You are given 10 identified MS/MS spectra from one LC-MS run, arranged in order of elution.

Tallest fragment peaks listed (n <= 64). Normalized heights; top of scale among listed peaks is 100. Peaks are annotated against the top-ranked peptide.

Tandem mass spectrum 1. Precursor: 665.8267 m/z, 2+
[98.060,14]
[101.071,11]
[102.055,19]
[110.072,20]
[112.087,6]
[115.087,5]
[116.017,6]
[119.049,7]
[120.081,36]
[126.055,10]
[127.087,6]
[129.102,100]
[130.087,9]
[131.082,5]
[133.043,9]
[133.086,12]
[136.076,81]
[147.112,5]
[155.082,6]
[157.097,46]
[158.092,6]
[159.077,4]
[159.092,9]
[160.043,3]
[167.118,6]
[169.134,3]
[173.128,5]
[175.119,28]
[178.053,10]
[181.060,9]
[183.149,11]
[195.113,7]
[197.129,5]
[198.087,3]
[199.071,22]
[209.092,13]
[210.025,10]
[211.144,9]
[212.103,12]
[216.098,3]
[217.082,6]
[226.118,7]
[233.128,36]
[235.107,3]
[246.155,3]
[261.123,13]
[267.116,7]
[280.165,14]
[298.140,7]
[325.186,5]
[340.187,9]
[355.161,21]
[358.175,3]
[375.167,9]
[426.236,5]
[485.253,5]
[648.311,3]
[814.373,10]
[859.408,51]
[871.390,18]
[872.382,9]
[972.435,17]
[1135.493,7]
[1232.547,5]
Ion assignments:
y1+ +R: 175.12
y3+ +FY: 485.25
y4+ +Y: 648.31
y6+ +PN: 859.41
b2+ +GV: 157.10
y1-NH3+: 158.09
b4-H2O+: 355.16
a2+: 129.10
VP-CO internal: 169.13
VP internal: 197.13
ES-H2O internal: 199.07
PN internal: 212.10
ES internal: 217.08
PNY internal: 375.17
immonium E: 102.06
immonium R-NH3: 112.09
immonium F: 120.08
immonium Y: 136.08
Suggested sequence: GVESVPNYFYR (high, 98%)
Taxon: Xenopus laevis | Precursor neutral mass: 1329.639 Da | Residues the ladder does not order: G1-V2, E3-V5, P6-N7, F9-Y10

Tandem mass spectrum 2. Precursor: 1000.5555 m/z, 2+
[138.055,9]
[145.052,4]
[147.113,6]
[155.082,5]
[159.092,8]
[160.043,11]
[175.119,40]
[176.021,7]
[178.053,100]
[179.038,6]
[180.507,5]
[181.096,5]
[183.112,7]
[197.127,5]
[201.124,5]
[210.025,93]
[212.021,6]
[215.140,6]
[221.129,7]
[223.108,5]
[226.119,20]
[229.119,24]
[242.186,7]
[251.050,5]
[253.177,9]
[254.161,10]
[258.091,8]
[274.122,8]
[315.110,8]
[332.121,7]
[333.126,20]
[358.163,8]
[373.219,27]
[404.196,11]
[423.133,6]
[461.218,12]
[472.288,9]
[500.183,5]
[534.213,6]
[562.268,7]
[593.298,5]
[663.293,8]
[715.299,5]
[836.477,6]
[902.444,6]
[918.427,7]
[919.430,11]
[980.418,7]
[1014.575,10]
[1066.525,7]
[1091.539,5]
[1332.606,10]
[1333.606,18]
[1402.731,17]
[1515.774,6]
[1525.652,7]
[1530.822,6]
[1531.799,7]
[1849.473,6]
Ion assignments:
y1+ +R: 175.12
y3+ +PT: 373.22
y4+ +V: 472.29
y9+: 1014.58
y12+ +DC[Carbamidomethyl]I: 1402.73
y13+ +K: 1530.82
b2+ +LD: 229.12
a2+: 201.12
Suggested sequence: LDLKKDC[Carbamidomethyl]IQAMVIVPTR (fairly high, 90%)
Taxon: Xenopus laevis | Precursor neutral mass: 1999.096 Da | Residues the ladder does not order: L1-D2, L3-K4, D6-I8, Q9-I13, P15-T16

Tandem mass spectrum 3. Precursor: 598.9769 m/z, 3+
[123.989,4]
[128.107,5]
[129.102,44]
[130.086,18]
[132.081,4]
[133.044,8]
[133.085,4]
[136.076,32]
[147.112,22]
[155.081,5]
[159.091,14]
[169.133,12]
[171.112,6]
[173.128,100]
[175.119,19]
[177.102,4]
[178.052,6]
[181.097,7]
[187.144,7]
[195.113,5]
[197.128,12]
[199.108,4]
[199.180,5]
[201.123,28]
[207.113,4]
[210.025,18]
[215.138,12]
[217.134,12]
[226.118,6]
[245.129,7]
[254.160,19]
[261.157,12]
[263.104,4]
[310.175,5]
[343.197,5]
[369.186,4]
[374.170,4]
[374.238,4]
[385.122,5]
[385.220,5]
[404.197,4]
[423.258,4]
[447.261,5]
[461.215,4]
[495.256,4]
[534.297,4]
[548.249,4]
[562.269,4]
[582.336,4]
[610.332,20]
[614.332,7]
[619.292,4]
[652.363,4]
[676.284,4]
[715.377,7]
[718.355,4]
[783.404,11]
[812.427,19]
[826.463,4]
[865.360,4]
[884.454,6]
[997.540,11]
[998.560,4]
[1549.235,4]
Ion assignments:
y1+ +R: 175.12
y4+ +YIY: 614.33
y5+ +T: 715.38
y6+ +P: 812.43
b3+ +DIR: 385.22
b6+ +PGA: 610.33
a2+: 201.12
a6+: 582.34
PGA internal: 226.12
PFE internal: 374.17
immonium Y: 136.08
Suggested sequence: DIRPGAPFEPTYIYR (fairly high, 90%)
Precursor neutral mass: 1793.909 Da | Residues the ladder does not order: D1-R3, P4-A6, P7-E9, Y12-Y14

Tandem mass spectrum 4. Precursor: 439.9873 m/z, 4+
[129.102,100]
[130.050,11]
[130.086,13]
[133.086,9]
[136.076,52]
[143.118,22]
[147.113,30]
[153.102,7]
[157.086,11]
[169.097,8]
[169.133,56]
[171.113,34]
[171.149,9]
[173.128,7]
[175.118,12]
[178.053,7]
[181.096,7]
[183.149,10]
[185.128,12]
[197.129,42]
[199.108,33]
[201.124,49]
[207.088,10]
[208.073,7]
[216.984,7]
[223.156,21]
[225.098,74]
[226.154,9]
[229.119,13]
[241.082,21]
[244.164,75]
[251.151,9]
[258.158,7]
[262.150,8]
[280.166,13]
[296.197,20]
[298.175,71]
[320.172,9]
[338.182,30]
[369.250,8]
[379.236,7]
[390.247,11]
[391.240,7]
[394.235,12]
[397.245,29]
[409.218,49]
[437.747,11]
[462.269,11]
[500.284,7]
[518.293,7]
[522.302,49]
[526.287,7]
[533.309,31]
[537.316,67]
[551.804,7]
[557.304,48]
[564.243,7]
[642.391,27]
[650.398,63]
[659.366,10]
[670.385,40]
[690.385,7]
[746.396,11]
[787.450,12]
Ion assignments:
y1+ +K: 147.11
y3+ +SR: 390.25
y4+ +F: 537.32
y5+ +L: 650.40
y6+ +H: 787.45
y6++: 394.24
y7++ +S: 437.75
y9++ +DL: 551.80
b2+ +TP: 199.11
b3+ +V: 298.18
b4+ +V: 397.25
b5+ +E: 526.29
y1-H2O+: 129.10
y1-NH3+: 130.09
b2-H2O+: 181.10
b3-H2O+: 280.17
b4-H2O+: 379.24
a2+: 171.11
a4+: 369.25
PVV internal: 296.20
LSH-H2O internal: 320.17
LSH internal: 338.18
Suggested sequence: TPVVEEDLSHLFSRK (high, 99%)
Precursor neutral mass: 1755.920 Da | Residues the ladder does not order: T1-P2, D7-L8, S13-R14

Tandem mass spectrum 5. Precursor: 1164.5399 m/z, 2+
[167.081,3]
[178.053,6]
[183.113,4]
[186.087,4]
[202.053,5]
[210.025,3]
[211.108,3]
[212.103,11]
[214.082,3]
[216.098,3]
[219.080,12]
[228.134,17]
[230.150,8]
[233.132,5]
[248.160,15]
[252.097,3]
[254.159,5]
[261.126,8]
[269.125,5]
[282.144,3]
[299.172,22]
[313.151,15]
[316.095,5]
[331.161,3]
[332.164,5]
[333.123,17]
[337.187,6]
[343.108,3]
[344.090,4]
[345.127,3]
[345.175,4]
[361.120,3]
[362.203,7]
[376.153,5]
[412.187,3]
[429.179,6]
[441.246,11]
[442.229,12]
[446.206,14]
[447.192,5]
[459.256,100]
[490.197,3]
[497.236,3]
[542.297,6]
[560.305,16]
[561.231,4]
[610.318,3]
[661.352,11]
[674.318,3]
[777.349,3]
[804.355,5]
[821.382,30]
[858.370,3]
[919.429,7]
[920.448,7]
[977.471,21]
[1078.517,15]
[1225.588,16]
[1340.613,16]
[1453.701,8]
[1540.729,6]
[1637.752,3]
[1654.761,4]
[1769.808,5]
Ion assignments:
y2+ +TK: 248.16
y3+ +N: 362.20
y4+ +P: 459.26
y5+ +T: 560.31
y6+ +T: 661.35
y7+ +C[Carbamidomethyl]: 821.38
y8+ +V: 920.45
y9+ +G: 977.47
y10+ +T: 1078.52
y11+ +F: 1225.59
y12+ +D: 1340.61
y13+ +L: 1453.70
y14+ +S: 1540.73
y15+ +N: 1654.76
y16+ +D: 1769.81
b2+ +IN: 228.13
b3+ +A: 299.17
b4+ +M[Oxidation]: 446.21
b6+ +LD: 674.32
y2-H2O+: 230.15
y3-NH3+: 345.18
y4-H2O+: 441.25
y4-NH3+: 442.23
y5-H2O+: 542.30
y7-NH3+: 804.36
y15-NH3+: 1637.75
b2-NH3+: 211.11
b3-NH3+: 282.14
b4-NH3+: 429.18
b6-CH4SO+: 610.32
b8-NH3+: 858.37
NA internal: 186.09
PN internal: 212.10
NT internal: 216.10
AM[Oxidation] internal: 219.08
M[Oxidation]L-CO internal: 233.13
M[Oxidation]L internal: 261.13
TPN internal: 313.15
AM[Oxidation]L internal: 332.16
NAM[Oxidation] internal: 333.12
M[Oxidation]LD internal: 376.15
AM[Oxidation]LD internal: 447.19
M[Oxidation]LDN internal: 490.20
Suggested sequence: INAM[Oxidation]LDNSLDFTGVC[Carbamidomethyl]TTPNTK (fairly high, 90%)
Precursor neutral mass: 2327.065 Da | Residues the ladder does not order: I1-N2, T20-K21

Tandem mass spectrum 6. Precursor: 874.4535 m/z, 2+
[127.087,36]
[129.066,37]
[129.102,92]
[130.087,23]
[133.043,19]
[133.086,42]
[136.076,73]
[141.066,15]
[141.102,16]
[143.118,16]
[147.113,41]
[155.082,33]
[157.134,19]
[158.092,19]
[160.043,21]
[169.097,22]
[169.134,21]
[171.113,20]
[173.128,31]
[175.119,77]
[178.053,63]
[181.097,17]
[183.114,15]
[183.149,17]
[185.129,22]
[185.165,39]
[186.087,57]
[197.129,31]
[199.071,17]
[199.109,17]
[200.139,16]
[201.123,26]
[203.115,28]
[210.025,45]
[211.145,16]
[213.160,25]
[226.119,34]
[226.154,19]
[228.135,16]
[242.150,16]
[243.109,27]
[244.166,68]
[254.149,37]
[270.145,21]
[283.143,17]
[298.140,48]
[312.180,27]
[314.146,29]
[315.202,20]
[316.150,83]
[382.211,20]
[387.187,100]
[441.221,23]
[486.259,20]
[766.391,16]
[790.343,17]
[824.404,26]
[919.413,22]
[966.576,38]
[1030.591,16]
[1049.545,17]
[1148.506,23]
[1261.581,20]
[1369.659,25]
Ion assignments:
y1+ +K: 147.11
y2+ +P: 244.17
y3+ +A: 315.20
b2+ +AG: 129.07
b3+ +G: 186.09
b4+ +Q: 314.15
y1-H2O+: 129.10
y1-NH3+: 130.09
y2-H2O+: 226.15
a3+: 158.09
Suggested sequence: AGGQIM[Oxidation]TFDQLALAAPK (fairly high, 90%)
Precursor neutral mass: 1746.892 Da | Residues the ladder does not order: A1-G2, I5-A14

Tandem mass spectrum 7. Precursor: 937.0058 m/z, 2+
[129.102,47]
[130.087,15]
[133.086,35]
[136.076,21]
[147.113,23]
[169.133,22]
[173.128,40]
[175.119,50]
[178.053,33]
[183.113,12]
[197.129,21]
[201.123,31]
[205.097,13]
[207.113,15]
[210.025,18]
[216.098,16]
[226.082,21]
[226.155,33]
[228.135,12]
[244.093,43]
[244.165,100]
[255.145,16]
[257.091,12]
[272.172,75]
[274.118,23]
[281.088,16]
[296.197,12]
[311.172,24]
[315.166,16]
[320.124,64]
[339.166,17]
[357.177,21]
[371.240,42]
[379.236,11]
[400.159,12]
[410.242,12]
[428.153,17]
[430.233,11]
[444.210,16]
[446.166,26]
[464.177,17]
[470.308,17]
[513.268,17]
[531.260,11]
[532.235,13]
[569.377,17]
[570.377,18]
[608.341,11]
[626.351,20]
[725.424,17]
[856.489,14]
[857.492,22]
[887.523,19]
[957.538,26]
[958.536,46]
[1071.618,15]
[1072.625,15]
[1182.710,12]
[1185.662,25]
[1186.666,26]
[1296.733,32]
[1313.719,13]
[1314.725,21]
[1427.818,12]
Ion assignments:
y1+ +K: 147.11
y2+ +P: 244.17
y8+: 887.52
y11+ +PVV: 1182.71
b5+: 464.18
y1-H2O+: 129.10
y1-NH3+: 130.09
y2-H2O+: 226.16
b3-H2O+: 274.12
b5-H2O+: 446.17
Suggested sequence: GSFGDIGGPVVTTQVTIPK (fairly high, 90%)
Taxon: Xenopus laevis | Precursor neutral mass: 1871.997 Da | Residues the ladder does not order: G1-D5, I6-G8, P9-V11, T12-I17

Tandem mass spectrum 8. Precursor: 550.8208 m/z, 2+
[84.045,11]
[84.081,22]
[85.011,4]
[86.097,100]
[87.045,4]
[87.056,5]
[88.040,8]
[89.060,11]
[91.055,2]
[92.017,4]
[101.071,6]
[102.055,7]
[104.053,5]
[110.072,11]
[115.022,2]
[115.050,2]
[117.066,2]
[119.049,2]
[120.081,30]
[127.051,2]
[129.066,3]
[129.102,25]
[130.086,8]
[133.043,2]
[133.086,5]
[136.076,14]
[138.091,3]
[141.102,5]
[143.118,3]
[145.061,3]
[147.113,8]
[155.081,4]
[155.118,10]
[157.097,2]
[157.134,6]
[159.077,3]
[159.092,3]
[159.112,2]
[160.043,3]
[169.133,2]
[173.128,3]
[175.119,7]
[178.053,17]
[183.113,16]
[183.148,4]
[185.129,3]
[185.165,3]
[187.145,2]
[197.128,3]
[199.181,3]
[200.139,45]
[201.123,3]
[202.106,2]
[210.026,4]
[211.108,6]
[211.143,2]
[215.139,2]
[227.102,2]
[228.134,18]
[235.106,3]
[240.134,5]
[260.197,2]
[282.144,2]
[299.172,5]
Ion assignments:
y1+ +K: 147.11
y2+ +L: 260.20
b2+ +NL: 228.13
b3+ +A: 299.17
y1-H2O+: 129.10
y1-NH3+: 130.09
b2-NH3+: 211.11
b3-NH3+: 282.14
a1+: 87.06
a2+: 200.14
immonium K-NH3: 84.08
immonium L/I: 86.10
immonium D: 88.04
Suggested sequence: NLAGAVSDLLK (fairly high, 90%)
Precursor neutral mass: 1099.627 Da | Residues the ladder does not order: N1-L2, G4-L9

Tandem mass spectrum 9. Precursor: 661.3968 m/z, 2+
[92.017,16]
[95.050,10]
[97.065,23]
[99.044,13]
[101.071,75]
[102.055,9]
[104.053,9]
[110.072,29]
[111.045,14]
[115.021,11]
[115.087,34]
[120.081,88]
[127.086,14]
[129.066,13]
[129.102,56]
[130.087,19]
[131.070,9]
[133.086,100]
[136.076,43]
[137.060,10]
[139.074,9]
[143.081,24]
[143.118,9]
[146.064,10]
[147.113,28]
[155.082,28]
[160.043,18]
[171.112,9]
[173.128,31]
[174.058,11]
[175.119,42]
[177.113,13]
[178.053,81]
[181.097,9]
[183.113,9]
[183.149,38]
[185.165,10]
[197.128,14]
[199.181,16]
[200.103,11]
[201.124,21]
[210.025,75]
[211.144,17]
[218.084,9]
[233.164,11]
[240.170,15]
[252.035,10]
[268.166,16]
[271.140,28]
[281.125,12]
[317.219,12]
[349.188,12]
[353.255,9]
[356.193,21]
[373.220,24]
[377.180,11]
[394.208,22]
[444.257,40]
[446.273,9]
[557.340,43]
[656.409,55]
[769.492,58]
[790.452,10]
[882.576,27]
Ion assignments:
y1+ +R: 175.12
y3+ +PT: 373.22
y4+ +A: 444.26
y5+ +L: 557.34
y6+ +V: 656.41
y7+ +L: 769.49
y8+ +L: 882.58
y3-NH3+: 356.19
Suggested sequence: GDGPILLVLAPTR (high, 99%)
Precursor neutral mass: 1320.779 Da | Residues the ladder does not order: G1-I5, P11-T12

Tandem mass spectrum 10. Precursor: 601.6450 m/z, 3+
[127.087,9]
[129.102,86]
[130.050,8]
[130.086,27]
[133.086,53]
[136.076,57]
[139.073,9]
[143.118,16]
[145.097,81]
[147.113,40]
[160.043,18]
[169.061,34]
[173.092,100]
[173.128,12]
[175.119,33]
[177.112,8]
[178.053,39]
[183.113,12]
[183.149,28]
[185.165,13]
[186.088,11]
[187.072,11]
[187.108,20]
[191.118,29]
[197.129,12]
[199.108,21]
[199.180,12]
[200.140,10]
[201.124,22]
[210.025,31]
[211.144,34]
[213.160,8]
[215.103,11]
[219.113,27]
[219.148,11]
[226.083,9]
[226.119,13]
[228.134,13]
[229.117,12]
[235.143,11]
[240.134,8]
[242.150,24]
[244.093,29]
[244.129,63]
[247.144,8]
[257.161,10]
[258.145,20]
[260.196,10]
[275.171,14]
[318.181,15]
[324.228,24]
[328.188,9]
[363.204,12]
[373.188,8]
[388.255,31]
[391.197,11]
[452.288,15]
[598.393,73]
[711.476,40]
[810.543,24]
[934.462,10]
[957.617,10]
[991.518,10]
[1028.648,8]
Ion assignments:
y1+ +K: 147.11
y2+ +L: 260.20
y8+: 991.52
b1+ +[Acetyl]-S: 130.05
b2+ +G: 187.07
b3+ +G: 244.09
y1-H2O+: 129.10
y1-NH3+: 130.09
b2-H2O+: 169.06
b3-H2O+: 226.08
Suggested sequence: [Acetyl]-SGGLDVLQMKEEDVLK (fairly high, 90%)
Precursor neutral mass: 1801.913 Da | Residues the ladder does not order: L4-Q8, M9-V14

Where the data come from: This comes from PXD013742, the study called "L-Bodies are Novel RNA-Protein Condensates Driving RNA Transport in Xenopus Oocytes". The sample under study is from Xenopus laevis. Sample details: material: oocyte lysate, cross-linked, size-exclusion void-volume fractions; time: stage II oocyte. Protease used: trypsin. Measured on Q Exactive.